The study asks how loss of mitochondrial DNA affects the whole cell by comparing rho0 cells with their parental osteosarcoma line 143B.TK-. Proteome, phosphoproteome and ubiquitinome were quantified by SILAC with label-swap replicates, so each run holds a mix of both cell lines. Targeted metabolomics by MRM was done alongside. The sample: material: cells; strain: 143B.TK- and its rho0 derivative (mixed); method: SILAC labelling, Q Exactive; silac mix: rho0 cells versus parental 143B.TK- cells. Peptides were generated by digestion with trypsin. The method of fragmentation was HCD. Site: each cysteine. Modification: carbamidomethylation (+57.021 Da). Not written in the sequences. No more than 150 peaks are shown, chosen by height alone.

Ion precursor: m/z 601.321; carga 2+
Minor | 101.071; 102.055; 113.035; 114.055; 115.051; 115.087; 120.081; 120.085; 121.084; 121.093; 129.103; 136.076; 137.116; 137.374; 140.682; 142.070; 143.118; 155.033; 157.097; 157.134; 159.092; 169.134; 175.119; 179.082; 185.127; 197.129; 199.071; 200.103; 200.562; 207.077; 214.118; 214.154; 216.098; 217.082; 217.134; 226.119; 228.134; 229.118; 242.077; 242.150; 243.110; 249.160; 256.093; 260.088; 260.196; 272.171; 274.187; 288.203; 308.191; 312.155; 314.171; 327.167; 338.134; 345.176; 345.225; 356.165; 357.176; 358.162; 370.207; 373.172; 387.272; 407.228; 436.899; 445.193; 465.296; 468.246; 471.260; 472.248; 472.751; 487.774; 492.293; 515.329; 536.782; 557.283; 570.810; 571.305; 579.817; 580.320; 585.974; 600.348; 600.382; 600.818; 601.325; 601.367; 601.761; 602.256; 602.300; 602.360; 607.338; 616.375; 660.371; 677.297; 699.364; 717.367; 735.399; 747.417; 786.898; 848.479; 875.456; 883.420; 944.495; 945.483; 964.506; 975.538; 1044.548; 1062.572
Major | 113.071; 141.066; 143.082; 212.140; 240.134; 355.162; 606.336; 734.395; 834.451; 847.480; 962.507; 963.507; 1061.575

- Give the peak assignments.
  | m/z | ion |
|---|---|
| 175.119 | y1 +R |
| 288.203 | y2 +L |
| 345.225 | y3 +G |
| 492.293 | y4 +F |
| 606.336 | y5 +N |
| 734.395 | y6 +Q |
| 847.480 | y7 +L |
| 962.507 | y8 +D |
| 1061.575 | y9 +V |
| 141.066 | b1 +(+43.01)-P |
| 240.134 | b2 +V |
| 355.162 | b3 +D |
| 468.246 | b4 +L |
| 717.367 | y6-NH3 |
| 944.495 | y8-H2O |
| 945.483 | y8-NH3 |
| 472.751 | y8-H2O^2 |
| 1044.548 | y9-NH3 |
| 113.071 | a1 |
| 212.140 | a2 |
| 327.167 | a3 |
| 601.325 | prec^2 |
| 214.154 | internal LQ-CO |
| 229.118 | internal DL |
| 242.150 | internal LQ |
| 243.110 | internal QN |
| 357.176 | internal DLQ |
| 101.071 | Q immonium |
| 120.081 | F immonium |
| 121.084 | F immonium isotope |
| 142.070 | b1 isotope |
| 356.165 | b3 isotope |
| 607.338 | y5 isotope |
| 735.399 | y6 isotope |
| 848.479 | y7 isotope |
| 963.507 | y8 isotope |
| 964.506 | y8 2nd isotope |
| 1062.572 | y9 isotope |

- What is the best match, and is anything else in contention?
    (+43.01)-PVDLQNFGLR (confidence 99%)

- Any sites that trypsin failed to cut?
  None were missed.